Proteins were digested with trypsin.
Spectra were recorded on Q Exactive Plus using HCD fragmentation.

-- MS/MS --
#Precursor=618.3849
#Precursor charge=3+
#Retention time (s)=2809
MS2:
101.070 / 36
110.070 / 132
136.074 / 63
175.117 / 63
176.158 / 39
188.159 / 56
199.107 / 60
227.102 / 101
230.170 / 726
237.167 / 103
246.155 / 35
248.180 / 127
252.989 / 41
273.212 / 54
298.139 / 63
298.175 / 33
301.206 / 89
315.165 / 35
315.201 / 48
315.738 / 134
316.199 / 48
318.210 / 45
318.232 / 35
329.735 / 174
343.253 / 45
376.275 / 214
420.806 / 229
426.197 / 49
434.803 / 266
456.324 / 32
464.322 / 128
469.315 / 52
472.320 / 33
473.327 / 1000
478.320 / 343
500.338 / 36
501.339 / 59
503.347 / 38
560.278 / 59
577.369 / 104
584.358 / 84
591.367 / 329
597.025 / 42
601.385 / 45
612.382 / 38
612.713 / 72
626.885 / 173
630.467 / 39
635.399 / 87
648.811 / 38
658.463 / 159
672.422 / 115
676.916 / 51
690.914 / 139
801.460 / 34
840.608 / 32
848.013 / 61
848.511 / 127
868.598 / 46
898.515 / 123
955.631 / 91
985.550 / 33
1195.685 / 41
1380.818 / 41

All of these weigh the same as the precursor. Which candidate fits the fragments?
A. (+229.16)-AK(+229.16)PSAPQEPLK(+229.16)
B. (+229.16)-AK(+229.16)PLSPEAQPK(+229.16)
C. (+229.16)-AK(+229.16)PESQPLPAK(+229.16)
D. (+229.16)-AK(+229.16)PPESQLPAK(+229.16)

(+229.16)-AK(+229.16)PLSPEAQPK(+229.16), labeled B.

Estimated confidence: firm
Matched peaks: 101.07 Imm-Q | 199.11 int(PE-CO) | 227.10 int(PE) | 230.17 cleaved tag | 237.17 y2++ | 273.21 a1+ | 298.14 int(PEA) | 298.18 int(PLS) | 301.21 b1+ | 329.74 b2++ | 376.28 y1+ | 426.20 int(PEAQ) | 434.80 b4++ | 469.32 b5-H2O++ | 473.33 y2+ | 478.32 b5++ | 584.36 y3-NH3+ | 591.37 b7++ | 601.39 y3+ | 612.38 p-H2O+++ | 612.71 p-NH3+++ | 626.89 b8++ | 630.47 a2+ | 658.46 b2+ | 672.42 y4+ | 690.91 b9++ | 801.46 y5+ | 840.61 a4+ | 868.60 b4+ | 898.52 y6+ | 955.63 b5+ | 985.55 y7+ | 1195.69 y9+ | 1380.82 b9+